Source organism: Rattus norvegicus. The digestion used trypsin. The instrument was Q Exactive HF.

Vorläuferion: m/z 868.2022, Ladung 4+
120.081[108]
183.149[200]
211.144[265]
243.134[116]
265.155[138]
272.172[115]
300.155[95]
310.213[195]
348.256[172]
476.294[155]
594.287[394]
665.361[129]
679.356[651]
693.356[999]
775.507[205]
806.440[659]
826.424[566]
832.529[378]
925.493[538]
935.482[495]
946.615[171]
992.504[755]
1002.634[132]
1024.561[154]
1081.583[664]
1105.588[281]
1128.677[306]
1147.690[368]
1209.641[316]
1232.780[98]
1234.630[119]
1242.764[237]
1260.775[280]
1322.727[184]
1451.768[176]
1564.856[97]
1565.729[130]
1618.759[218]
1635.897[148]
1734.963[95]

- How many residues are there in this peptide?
  28 residues.

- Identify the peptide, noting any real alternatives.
  1. (+304.21)-C(+57.02)EVIEGLEDDTAVVALELQGVVFPYFPR (confidence 0.99)

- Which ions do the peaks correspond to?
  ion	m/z
y2	272.172
y5	679.356
y6	826.424
y7	925.493
y8	1024.561
y9	1081.583
y10	1209.641
y11	1322.727
y12	1451.768
y13	1564.856
y14	1635.897
y15	1734.963
b2	594.287
b3	693.356
b4	806.440
b5	935.482
b6	992.504
b7	1105.588
b8	1234.630
b11	1565.729
b12-H2O	1618.759
a3	665.361
internal-IE	243.134
internal-IEG	300.155
imm F	120.081

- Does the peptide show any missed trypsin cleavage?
  None present.